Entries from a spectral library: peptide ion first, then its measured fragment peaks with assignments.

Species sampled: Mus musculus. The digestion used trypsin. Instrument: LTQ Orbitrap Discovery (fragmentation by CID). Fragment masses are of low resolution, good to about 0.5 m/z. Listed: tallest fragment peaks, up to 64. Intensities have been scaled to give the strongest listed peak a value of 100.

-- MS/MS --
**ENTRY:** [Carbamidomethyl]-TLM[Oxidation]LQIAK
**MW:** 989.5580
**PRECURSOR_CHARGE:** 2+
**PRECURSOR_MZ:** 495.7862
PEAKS
mass=719.4 | int=100 | annotation=y6
mass=720.4 | int=38 | annotation=y6 isotope
mass=244.2 | int=33 | annotation=a2
mass=572.4 | int=21 | annotation=y5
mass=459.4 | int=18 | annotation=y4
mass=464.1 | int=18
mass=331.1 | int=12 | annotation=y3
mass=442.4 | int=12
mass=272.2 | int=11 | annotation=b2
mass=419.2 | int=10 | annotation=b3
mass=417.0 | int=9 | annotation=y7(2+)
mass=460.3 | int=8
mass=573.4 | int=8 | annotation=y5 isotope
mass=655.5 | int=7
mass=773.3 | int=7 | annotation=b6
mass=324.3 | int=7
mass=680.4 | int=6
mass=832.5 | int=6 | annotation=y7
mass=218.1 | int=6 | annotation=y2
mass=402.3 | int=5
mass=322.7 | int=5
mass=441.4 | int=5
mass=530.5 | int=4
mass=672.5 | int=4
mass=660.2 | int=4
mass=199.2 | int=4
mass=774.3 | int=4 | annotation=b6 isotope
mass=389.1 | int=4
mass=793.4 | int=4
mass=844.3 | int=4
mass=374.1 | int=4
mass=532.3 | int=4 | annotation=b4
mass=461.3 | int=4
mass=446.3 | int=3
mass=254.2 | int=3 | annotation=b2-H2O
mass=226.2 | int=3
mass=465.5 | int=3
mass=420.2 | int=3 | annotation=b3 isotope
mass=323.5 | int=3
mass=422.4 | int=3
mass=673.4 | int=3
mass=393.5 | int=3
mass=336.6 | int=3
mass=397.1 | int=3
mass=450.3 | int=3
mass=721.5 | int=3
mass=300.2 | int=3
mass=451.2 | int=3
mass=468.4 | int=3
mass=833.6 | int=3 | annotation=y7 isotope
mass=245.3 | int=3
mass=455.2 | int=3
mass=384.5 | int=3
mass=421.3 | int=2
mass=328.0 | int=2
mass=271.5 | int=2
mass=427.7 | int=2
mass=158.3 | int=2
mass=447.0 | int=2
mass=681.6 | int=2
mass=756.5 | int=2 | annotation=b6-NH3
mass=458.3 | int=2
mass=565.5 | int=2
mass=656.5 | int=2
Chance of being right: 0.85